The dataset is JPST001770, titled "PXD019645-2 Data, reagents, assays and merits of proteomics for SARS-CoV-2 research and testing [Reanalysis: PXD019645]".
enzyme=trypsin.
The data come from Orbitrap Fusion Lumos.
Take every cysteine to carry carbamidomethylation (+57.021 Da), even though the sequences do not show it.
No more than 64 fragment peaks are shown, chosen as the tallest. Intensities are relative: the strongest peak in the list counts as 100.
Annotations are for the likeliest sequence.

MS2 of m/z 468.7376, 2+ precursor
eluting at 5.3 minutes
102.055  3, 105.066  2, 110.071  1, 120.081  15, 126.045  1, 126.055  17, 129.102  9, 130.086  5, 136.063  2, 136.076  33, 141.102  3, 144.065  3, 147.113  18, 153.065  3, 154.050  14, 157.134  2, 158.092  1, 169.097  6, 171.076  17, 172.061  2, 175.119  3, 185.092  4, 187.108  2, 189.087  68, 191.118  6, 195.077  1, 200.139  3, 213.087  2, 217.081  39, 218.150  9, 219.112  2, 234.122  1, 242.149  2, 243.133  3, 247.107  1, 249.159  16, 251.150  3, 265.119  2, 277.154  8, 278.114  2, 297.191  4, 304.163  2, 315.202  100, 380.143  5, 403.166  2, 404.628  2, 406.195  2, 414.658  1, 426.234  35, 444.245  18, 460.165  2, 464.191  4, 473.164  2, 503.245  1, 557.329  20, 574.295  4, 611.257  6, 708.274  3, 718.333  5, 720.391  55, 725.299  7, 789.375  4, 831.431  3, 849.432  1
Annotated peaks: y(3) = 315.202 | a(2) = 189.087 | y(6) = 720.391 | b(2) = 217.081 | y(4)-H2O = 426.234 | imm(Y) = 136.076 | y(5) = 557.329 | y(1) = 147.113 | y(4) = 444.245 | int. YI-CO = 249.159 | y(1)-H2O = 129.102 | y(2) = 218.150 | int. YI = 277.154 | int. PA = 169.097 | y(1)-NH3 = 130.086 | b(3) = 380.143 | y(3)-H2O = 297.191 | imm(E) = 102.055 | y(7)-H2O = 831.431 | int. PA-CO = 141.102 | y(2)-H2O = 200.139 | int. IE = 243.133 | int. EYI = 406.195 | y(7) = 849.432 | int. YIEP = 503.245
Suggested sequence: SEYIEPAK
Certainty: very strong
Modifications: none; Molecular formula: C42H65N9O15; Mass error: +0.7 ppm; Matched intensity: 75%; Bonds covered: 7 of 7; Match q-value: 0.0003